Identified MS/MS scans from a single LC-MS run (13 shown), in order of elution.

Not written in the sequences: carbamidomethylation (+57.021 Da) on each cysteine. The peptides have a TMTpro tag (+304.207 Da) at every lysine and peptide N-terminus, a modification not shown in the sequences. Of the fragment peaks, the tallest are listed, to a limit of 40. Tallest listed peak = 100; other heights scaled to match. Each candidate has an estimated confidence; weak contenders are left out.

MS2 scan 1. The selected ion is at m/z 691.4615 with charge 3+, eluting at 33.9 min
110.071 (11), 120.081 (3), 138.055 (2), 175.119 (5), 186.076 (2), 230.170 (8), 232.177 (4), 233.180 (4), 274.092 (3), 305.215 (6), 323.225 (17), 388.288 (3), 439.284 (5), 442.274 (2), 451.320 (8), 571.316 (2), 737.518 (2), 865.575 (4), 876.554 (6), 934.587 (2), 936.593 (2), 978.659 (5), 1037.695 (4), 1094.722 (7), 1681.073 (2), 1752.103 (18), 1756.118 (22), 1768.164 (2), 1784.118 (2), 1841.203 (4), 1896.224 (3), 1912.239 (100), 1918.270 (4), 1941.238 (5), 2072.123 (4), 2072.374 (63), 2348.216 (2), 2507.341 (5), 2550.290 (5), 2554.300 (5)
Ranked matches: {"KQLGPGKK": "very likely, 90%"}
Peak annotations: {"305.215": "whole tag", "451.320": "y_1", "737.518": "b_1", "865.575": "b_2", "978.659": "b_3", "1037.695": "y_4", "1094.722": "y_5", "2072.374": "prec"}

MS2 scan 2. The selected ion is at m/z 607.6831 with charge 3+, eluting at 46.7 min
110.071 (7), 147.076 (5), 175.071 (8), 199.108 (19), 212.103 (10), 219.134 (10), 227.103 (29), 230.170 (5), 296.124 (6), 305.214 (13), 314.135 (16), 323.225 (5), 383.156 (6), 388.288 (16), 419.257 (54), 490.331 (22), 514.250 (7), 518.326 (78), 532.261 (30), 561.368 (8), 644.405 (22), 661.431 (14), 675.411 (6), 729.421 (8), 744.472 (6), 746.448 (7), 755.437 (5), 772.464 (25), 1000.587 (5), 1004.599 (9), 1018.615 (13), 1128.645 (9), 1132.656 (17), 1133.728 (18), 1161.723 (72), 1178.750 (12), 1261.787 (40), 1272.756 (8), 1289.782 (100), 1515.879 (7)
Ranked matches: {"NVPNKQPESSL": "near certain, 99%"}
Peak annotations: {"147.076": "internal-SS-CO", "175.071": "internal-SS", "199.108": "internal-PE-CO", "212.103": "internal-PN", "219.134": "y_2", "227.103": "internal-PE", "296.124": "internal-PES-H2O", "305.214": "whole tag", "314.135": "internal-PES", "419.257": "b_1", "490.331": "a_2", "514.250": "y_5-H2O", "518.326": "b_2", "532.261": "y_5", "561.368": "internal-KQ", "644.405": "internal-PNK", "675.411": "internal-NKQ", "729.421": "b_4", "772.464": "internal-PNKQ", "1133.728": "a_5", "1161.723": "b_5", "1261.787": "a_6", "1272.756": "b_6-NH3", "1289.782": "b_6", "1515.879": "b_8"}

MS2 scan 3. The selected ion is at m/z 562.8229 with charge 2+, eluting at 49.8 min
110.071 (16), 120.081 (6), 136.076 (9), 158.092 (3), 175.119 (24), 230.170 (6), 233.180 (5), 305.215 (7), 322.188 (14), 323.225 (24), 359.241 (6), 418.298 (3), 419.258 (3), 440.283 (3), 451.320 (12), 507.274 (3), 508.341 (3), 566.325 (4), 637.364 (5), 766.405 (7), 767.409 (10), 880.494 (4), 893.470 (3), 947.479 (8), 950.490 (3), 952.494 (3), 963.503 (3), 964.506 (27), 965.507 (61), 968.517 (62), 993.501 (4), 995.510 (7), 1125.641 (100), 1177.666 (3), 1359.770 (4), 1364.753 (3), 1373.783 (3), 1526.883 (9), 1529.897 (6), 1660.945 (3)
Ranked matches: {"NFAELAR": "very likely, 90%"}
Peak annotations: {"120.081": "imm(F)", "158.092": "y_1-NH3", "175.119": "y_1", "305.215": "whole tag", "359.241": "y_3", "419.258": "b_1", "566.325": "b_2", "637.364": "b_3", "766.405": "b_4"}

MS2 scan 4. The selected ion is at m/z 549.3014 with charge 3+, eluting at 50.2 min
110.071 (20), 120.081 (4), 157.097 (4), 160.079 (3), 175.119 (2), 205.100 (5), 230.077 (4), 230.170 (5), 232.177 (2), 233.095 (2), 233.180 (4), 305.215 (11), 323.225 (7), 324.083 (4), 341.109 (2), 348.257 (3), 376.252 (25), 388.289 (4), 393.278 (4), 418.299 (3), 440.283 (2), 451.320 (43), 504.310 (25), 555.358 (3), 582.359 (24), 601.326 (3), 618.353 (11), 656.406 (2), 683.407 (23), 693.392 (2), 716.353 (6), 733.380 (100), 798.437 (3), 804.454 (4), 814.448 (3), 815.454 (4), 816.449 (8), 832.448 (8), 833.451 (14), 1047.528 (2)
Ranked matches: {"AQNDVMTMK": "near certain, 99%"}
Peak annotations: {"205.100": "internal-MT-CO", "230.077": "internal-ND", "233.095": "internal-MT", "305.215": "whole tag", "348.257": "a_1", "376.252": "b_1", "451.320": "y_1", "504.310": "b_2", "582.359": "y_2", "601.326": "b_3-NH3", "618.353": "b_3", "683.407": "y_3", "716.353": "b_4-NH3", "733.380": "b_4", "804.454": "a_5", "814.448": "y_4", "832.448": "b_5"}

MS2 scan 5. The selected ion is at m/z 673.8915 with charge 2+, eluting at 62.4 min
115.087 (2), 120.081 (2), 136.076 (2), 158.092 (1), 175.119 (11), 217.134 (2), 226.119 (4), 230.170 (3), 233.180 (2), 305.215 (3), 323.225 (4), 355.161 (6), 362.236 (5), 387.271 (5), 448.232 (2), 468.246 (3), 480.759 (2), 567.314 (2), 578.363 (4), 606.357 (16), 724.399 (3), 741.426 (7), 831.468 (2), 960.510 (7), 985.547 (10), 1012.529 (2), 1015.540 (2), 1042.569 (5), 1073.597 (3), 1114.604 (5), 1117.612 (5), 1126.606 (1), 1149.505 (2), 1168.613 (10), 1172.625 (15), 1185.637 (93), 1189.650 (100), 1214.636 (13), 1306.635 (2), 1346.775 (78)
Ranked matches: {"GPFPQELVR": "near certain, 99%"}
Peak annotations: {"120.081": "imm(F)", "158.092": "y_1-NH3", "175.119": "y_1", "305.215": "whole tag", "362.236": "b_1", "387.271": "y_3", "578.363": "a_3", "606.357": "b_3", "724.399": "y_6-NH3", "741.426": "y_6", "831.468": "b_5", "960.510": "b_6", "985.547": "y_8", "1073.597": "b_7", "1346.775": "prec"}

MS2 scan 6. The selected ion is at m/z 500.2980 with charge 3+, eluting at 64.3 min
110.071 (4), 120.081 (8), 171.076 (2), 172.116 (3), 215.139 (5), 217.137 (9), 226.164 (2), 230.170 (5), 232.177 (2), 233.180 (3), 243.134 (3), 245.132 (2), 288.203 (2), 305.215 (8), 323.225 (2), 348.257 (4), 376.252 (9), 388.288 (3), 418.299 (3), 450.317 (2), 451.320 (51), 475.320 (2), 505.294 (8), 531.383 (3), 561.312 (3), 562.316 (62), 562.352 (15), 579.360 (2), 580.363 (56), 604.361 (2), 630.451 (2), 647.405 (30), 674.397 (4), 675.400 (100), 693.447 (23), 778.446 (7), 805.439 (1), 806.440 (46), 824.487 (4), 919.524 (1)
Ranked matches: {"AEGLMLEK": "near certain, 99%"}
Peak annotations: {"215.139": "internal-LE-CO", "217.137": "internal-LM-CO", "226.164": "y_1^2+", "243.134": "internal-LE", "245.132": "internal-LM", "305.215": "whole tag", "348.257": "a_1", "376.252": "b_1", "451.320": "y_1", "505.294": "b_2", "562.316": "b_3", "562.352": "y_2-H2O", "580.363": "y_2", "647.405": "a_4", "675.400": "b_4", "693.447": "y_3", "778.446": "a_5", "806.440": "b_5", "824.487": "y_4", "919.524": "b_6"}

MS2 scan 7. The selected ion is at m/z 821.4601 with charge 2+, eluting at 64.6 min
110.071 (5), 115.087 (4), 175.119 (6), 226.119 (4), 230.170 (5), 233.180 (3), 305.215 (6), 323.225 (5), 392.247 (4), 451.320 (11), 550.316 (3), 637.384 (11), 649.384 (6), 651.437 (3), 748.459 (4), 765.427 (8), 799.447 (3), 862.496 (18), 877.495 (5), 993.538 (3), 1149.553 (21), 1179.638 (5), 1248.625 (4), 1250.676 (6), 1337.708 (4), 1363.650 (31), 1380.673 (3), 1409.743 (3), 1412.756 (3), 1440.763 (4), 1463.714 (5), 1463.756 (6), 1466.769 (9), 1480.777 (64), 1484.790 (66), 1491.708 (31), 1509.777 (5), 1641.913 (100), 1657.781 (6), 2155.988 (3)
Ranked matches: {"SASVVETQTLFR": "very likely, 90%"}
Peak annotations: {"175.119": "y_1", "305.215": "whole tag", "392.247": "b_1", "550.316": "b_3", "649.384": "b_4", "748.459": "b_5", "765.427": "y_6", "877.495": "b_6", "993.538": "y_8", "1179.638": "y_10", "1250.676": "y_11", "1641.913": "prec"}

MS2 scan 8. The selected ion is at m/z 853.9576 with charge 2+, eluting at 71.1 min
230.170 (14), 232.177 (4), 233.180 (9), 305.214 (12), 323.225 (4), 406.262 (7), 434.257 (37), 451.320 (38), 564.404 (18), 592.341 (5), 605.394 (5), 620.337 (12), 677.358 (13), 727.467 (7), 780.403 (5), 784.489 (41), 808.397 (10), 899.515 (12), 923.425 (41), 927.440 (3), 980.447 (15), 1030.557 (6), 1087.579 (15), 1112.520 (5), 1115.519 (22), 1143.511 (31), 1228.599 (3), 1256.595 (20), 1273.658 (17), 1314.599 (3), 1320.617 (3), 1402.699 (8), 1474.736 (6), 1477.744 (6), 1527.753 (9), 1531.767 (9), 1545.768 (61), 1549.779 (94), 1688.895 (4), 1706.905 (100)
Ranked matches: {"EWGMDGYIK": "near certain, 99%"}
Peak annotations: {"305.214": "whole tag", "406.262": "a_1", "434.257": "b_1", "451.320": "y_1", "564.404": "y_2", "592.341": "a_2", "620.337": "b_2", "677.358": "b_3", "727.467": "y_3", "780.403": "a_4", "784.489": "y_4", "808.397": "b_4", "899.515": "y_5", "923.425": "b_5", "980.447": "b_6", "1030.557": "y_6", "1087.579": "y_7", "1115.519": "a_7", "1143.511": "b_7", "1228.599": "a_8", "1256.595": "b_8", "1273.658": "y_8", "1706.905": "prec"}

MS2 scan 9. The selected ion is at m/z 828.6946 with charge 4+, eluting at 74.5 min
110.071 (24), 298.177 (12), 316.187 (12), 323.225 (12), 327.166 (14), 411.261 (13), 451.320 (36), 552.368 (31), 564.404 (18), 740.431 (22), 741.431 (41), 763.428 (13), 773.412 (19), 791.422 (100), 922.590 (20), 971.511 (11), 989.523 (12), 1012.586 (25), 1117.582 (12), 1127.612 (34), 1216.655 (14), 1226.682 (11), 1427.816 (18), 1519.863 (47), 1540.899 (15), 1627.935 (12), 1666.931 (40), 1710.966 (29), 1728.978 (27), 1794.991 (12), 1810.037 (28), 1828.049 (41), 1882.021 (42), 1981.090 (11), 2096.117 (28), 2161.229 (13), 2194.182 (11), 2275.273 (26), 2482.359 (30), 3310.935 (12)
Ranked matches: {"LGGDGSPTQVDVSQFGSFKEDTK": "near certain, 99%"}
Peak annotations: {"327.166": "internal-PTQ", "451.320": "y_1", "552.368": "y_2", "763.428": "a_6", "773.412": "b_6-H2O", "791.422": "b_6", "971.511": "b_8-H2O", "989.523": "b_8", "1117.582": "b_9", "1216.655": "b_10", "1519.863": "y_8", "1666.931": "y_9", "1794.991": "y_10", "1882.021": "y_11", "1981.090": "y_12", "2096.117": "y_13"}

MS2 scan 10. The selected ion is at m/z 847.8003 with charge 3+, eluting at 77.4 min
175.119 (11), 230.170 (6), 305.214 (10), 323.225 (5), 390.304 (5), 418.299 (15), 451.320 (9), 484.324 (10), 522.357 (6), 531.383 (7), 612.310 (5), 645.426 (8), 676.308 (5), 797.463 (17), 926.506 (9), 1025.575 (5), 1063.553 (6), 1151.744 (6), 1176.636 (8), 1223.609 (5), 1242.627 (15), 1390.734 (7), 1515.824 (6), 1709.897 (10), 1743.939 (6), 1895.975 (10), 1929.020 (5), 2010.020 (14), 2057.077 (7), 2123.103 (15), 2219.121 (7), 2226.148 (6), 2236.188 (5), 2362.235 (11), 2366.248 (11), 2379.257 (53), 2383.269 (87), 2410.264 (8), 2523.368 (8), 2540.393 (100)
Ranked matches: {"LQGSCVNISTEDGLLQAK": "very likely, 90%"}
Peak annotations: {"305.214": "whole tag", "390.304": "a_1", "418.299": "b_1", "451.320": "y_1", "522.357": "y_2", "1063.553": "b_7", "1176.636": "b_8"}

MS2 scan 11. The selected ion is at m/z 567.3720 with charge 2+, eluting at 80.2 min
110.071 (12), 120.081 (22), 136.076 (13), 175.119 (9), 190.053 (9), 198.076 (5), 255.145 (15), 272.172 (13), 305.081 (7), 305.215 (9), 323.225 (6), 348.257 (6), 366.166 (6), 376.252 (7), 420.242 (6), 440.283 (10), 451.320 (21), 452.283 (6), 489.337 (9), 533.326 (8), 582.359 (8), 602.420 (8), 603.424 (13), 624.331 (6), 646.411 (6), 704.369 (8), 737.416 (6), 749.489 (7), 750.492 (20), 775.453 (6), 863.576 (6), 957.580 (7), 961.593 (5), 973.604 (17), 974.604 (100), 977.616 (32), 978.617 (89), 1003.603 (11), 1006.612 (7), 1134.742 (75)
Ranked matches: {"ALLFIPR": "very likely, 95%"}
Peak annotations: {"120.081": "imm(F)", "175.119": "y_1", "255.145": "y_2-NH3", "272.172": "y_2", "305.215": "whole tag", "348.257": "a_1", "376.252": "b_1", "489.337": "b_2", "602.420": "b_3", "749.489": "b_4"}

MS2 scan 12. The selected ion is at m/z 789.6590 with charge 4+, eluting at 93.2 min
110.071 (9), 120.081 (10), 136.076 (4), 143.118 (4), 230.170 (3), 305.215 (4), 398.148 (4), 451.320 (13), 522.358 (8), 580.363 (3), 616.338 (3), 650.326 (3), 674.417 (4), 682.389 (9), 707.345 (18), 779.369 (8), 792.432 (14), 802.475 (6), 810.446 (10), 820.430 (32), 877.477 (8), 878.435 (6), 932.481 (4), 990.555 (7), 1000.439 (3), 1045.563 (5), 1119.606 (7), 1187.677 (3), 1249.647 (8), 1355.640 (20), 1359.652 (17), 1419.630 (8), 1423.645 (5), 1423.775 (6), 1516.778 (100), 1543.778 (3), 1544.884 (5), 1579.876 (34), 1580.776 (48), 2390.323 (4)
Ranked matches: {"NACGIPCSALLQDDITQAIQCAK": "very likely, 90%"}
Peak annotations: {"305.215": "whole tag", "451.320": "y_1", "522.358": "y_2", "650.326": "b_3", "682.389": "y_3", "707.345": "b_4", "792.432": "y_4-H2O", "810.446": "y_4", "820.430": "b_5"}

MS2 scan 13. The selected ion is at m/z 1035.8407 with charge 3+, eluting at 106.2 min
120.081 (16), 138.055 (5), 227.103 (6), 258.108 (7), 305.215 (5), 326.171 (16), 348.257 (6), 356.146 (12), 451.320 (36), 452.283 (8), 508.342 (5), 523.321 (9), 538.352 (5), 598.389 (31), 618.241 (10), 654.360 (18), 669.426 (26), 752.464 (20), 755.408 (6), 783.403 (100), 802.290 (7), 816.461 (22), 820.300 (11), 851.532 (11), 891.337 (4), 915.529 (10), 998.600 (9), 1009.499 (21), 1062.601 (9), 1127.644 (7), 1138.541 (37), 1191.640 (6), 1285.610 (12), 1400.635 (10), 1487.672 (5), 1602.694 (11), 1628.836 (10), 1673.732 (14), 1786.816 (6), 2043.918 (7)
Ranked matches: {"FAMEPEEFDSDALQEFVM(ox)AFK": "near certain, 99%"}
Peak annotations: {"120.081": "imm(F)", "227.103": "internal-EP", "258.108": "internal-QE", "305.215": "whole tag", "356.146": "internal-EPE", "451.320": "y_1", "452.283": "b_1", "523.321": "b_2", "598.389": "y_2", "618.241": "internal-PEEFD", "654.360": "b_3", "669.426": "y_3", "752.464": "y_4-CH4SO", "755.408": "a_4", "783.403": "b_4", "816.461": "y_4", "851.532": "y_5-CH4SO", "915.529": "y_5", "998.600": "y_6-CH4SO", "1009.499": "b_6", "1062.601": "y_6", "1127.644": "y_7-CH4SO", "1138.541": "b_7", "1191.640": "y_7", "1285.610": "b_8", "1400.635": "b_9", "1487.672": "b_10", "1602.694": "b_11", "1673.732": "b_12", "1786.816": "b_13", "2043.918": "b_15"}

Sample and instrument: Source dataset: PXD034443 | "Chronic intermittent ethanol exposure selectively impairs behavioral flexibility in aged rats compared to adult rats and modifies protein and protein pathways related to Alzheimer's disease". The sample was sourced from Rattus norvegicus. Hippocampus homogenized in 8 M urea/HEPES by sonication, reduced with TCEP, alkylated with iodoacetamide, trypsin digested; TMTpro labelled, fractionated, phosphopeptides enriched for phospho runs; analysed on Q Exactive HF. Cleaved with trypsin. The experiment used Q Exactive HF as its mass spectrometer.